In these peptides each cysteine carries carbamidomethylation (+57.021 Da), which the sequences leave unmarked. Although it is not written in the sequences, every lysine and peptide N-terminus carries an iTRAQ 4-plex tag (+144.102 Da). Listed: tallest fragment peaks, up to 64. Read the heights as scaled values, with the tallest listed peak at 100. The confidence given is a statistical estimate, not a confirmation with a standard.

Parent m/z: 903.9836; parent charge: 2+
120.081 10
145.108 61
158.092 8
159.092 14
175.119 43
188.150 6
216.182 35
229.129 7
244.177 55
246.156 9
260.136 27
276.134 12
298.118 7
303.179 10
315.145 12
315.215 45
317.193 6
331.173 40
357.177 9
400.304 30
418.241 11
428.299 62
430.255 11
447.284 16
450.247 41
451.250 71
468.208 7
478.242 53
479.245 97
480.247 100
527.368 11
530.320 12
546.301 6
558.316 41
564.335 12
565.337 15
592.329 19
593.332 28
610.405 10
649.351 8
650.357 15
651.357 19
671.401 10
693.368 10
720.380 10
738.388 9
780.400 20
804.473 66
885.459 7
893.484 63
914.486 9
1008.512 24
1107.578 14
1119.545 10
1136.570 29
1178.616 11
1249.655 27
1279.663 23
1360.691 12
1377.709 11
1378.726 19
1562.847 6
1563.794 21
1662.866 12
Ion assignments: 893.48 (y8); 145.11 (cleaved tag); 244.18 (b1); 175.12 (y1); 558.32 (b3); 216.18 (a1); 1136.57 (y10); 1249.66 (y11); 1008.51 (y9); 1563.79 (y13); 780.40 (y7); 159.09 (imm W); 1360.69 (y12-NH3); 530.32 (a3); 418.24 (y4); 430.26 (b2); 1377.71 (y12); 693.37 (y6); 671.40 (b4); 120.08 (imm F); 1119.55 (y10-NH3); 246.16 (y2); 357.18 (int LQD); 914.49 (b6); 158.09 (y1-NH3); 229.13 (y2-NH3); 546.30 (y5); 317.19 (y3)
Candidate: VWQLQDLSFQTAAR
P(correct): 99%
Also possible: none in contention
Modifications: only the fixed ones
Calculated monoisotopic mass: 1805.9546 Da
Precursor error: -1.1 ppm
Matched intensity: 38%
Backbone bonds with an ion: 13 of 13
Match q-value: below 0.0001
Protein: UDP-glucose:glycoprotein glucosyltransferase 1 (Uggt1, Q6P5E4)
Location: 320-333
Stretches of unproven order: none

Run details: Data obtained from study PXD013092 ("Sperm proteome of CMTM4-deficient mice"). Sample source (organism): Mus musculus. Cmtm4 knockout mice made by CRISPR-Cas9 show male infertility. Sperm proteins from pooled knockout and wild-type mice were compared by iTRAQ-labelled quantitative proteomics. Protease for the digest: trypsin. Instrument of acquisition: Q Exactive.